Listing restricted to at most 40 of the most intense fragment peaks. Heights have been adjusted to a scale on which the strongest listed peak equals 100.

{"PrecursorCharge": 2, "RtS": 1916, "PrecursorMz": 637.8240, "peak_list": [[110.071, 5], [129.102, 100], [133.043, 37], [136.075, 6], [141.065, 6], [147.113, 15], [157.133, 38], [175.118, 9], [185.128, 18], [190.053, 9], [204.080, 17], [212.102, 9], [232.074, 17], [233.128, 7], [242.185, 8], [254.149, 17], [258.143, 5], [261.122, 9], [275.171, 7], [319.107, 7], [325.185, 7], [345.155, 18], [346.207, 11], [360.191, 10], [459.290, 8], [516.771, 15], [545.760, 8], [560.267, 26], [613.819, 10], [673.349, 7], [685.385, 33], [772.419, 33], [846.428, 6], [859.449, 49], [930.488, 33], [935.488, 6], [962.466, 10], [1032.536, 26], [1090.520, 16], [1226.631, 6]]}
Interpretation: ALC(+57.02)ASSPELAQK [very high]
PTMs: carbamidomethylation on C3 | Elemental formula: C53H91N15O19S | Monoisotopic mass: 1273.6336 Da | Precursor mass error: -0.1 ppm | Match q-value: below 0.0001 | Stretches of unproven order: A1-L2, P7-E8
Matched peaks:
m/z 129.102: y1-H2O
m/z 859.449: y8
m/z 157.133: a2
m/z 133.043: Imm-C(cam)
m/z 685.385: y6
m/z 930.488: y9
m/z 772.419: y7
m/z 185.128: b2
m/z 345.155: b3
m/z 232.074: C(+57.02)A internal
m/z 204.080: C(+57.02)A-CO internal
m/z 1090.520: y10
m/z 147.113: y1
m/z 346.207: y3
m/z 545.760: y10++
m/z 459.290: y4
m/z 319.107: C(+57.02)AS internal
m/z 275.171: y2
m/z 258.143: y2-NH3

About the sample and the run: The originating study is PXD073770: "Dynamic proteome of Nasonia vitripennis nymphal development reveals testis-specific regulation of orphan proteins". Sample from Nasonia vitripennis. The protease here was trypsin. Acquisition was done on Q Exactive HF.